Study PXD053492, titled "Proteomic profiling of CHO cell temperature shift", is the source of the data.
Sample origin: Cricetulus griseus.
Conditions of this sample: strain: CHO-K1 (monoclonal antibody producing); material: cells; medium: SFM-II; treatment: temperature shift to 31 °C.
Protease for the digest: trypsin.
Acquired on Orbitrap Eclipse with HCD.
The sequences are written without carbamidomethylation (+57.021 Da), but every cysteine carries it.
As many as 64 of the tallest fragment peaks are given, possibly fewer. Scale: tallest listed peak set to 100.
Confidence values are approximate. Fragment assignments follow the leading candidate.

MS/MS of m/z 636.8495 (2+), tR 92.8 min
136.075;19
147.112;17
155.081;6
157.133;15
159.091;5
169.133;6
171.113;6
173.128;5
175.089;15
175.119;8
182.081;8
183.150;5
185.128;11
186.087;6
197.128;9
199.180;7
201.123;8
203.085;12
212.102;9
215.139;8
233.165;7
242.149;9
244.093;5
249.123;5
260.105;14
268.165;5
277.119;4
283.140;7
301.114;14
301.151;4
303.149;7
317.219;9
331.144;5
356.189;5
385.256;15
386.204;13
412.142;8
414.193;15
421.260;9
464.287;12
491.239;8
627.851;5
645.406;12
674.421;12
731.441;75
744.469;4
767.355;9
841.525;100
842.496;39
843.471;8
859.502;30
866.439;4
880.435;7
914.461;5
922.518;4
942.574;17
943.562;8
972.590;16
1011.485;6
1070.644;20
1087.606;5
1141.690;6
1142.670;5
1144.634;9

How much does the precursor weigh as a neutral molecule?
The m/z less the proton mass (1.00728), all multiplied by 2, is 1271.684 Da.

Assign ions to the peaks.
y1 +K 147.112 | y3 +GL 317.219 | y4 +F 464.287 | y6 +PL 674.421 | y7 +G 731.441 | y8 +Q 859.502 | y9 +L 972.590 | y10 +D 1087.606 | y11 +G 1144.634 | b3 +GAG 186.087 | b4 +D 301.114 | b5 +L 414.193 | a5 386.204 | prec-H2O++ 627.851 | int(AGD) 244.093 | int(GPL) 268.165 | int(QGP) 283.140

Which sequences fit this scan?
GAGDLQGPLFGLK, 0.99

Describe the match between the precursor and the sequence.
Against the calculated m/z of 636.8510, the error is -2.3 ppm.

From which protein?
DnaJ homolog subfamily C member 11 (Dnajc11, A0A9J7FBL4), residues 214 to 226 (shared; other genes: 1).